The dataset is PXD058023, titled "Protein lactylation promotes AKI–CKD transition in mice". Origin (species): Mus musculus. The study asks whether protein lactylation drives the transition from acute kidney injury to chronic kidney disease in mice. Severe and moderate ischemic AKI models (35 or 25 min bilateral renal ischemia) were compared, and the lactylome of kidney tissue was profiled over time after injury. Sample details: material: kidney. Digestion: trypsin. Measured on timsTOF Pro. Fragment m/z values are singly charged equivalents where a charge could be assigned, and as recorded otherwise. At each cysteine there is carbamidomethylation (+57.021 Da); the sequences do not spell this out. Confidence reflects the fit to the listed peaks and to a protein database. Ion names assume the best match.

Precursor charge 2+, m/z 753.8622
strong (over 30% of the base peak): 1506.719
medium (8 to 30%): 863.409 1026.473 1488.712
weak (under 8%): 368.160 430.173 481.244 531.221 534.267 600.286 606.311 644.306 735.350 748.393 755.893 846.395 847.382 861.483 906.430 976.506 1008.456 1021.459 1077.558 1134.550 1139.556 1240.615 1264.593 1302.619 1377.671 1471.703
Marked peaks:
534.27 y4
748.39 y5
861.48 y6
976.51 y7
1077.56 y8
1240.62 y9
1377.67 y10
430.17 b3
531.22 b4
1506.72 p
Putative peptide: EHYTDLK[hydroxyisobutyryl]DRPF
Est. probability: 40%
Close rivals: anything else (60%)
Observed mass: 1505.710 Da